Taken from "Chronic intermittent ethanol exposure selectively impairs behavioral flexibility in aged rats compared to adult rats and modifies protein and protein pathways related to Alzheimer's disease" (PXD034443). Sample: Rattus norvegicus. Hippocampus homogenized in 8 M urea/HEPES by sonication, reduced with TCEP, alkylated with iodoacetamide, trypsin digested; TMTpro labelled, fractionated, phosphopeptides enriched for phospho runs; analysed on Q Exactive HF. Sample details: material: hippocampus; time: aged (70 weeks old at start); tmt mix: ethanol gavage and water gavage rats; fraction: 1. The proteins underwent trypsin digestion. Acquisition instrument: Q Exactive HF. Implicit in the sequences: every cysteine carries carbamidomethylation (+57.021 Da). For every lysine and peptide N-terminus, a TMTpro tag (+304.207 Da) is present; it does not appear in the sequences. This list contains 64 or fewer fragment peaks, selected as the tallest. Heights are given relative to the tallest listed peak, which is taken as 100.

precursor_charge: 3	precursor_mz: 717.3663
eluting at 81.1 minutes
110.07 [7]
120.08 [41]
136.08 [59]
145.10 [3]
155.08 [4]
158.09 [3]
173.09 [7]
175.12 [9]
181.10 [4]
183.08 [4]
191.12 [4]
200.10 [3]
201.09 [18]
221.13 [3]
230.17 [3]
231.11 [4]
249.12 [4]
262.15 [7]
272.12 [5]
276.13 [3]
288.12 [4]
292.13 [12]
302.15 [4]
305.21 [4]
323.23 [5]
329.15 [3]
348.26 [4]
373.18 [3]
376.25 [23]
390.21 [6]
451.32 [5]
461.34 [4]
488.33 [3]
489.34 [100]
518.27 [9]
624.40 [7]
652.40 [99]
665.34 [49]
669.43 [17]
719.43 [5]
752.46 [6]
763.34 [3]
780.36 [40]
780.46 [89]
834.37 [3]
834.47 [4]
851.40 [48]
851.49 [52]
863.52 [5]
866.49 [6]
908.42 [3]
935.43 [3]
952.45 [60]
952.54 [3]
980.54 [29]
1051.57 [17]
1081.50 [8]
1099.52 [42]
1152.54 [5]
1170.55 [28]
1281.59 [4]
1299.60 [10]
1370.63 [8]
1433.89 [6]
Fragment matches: 120.08 [F immonium]; 136.08 [Y immonium]; 145.10 [internal-TA-CO]; 155.08 [internal-TA-H2O]; 158.09 [y1-NH3]; 173.09 [internal-TA]; 175.12 [y1]; 183.08 [internal-AE-H2O]; 200.10 [internal-QA]; 201.09 [internal-AE]; 221.13 [internal-FT-CO]; 231.11 [internal-FT-H2O]; 249.12 [internal-FT]; 262.15 [y2]; 272.12 [internal-AEA]; 276.13 [internal-FQ]; 288.12 [internal-TAD]; 292.13 [internal-YQ]; 305.21 [cleaved tag]; 329.15 [internal-QAE]; 348.26 [a1]; 373.18 [y3-NH3]; 376.25 [b1]; 390.21 [y3]; 461.34 [a2]; 489.34 [b2]; 518.27 [y4]; 624.40 [a3]; 652.40 [b3]; 665.34 [y5]; 752.46 [a4]; 763.34 [y6-NH3]; 780.36 [y6]; 780.46 [b4]; 834.37 [y7-NH3]; 834.47 [b5-NH3]; 851.40 [y7]; 851.49 [b5]; 935.43 [y8-NH3]; 952.45 [y8]; 980.54 [b6]; 1051.57 [b7]; 1081.50 [y9-H2O]; 1099.52 [y9]; 1152.54 [y10-H2O]; 1170.55 [y10]; 1281.59 [y11-H2O]; 1299.60 [y11]; 1370.63 [y12]
Candidates:
* ALYQAEAFTADFQQSR 99%
Elemental formula: C90[13C]7H145N23[15N]2O30; Mass error: +0.3 ppm; Explained intensity: 92%; Cleavages seen: 15 of 15; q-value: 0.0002; Precursor neutral mass: 2149.077 Da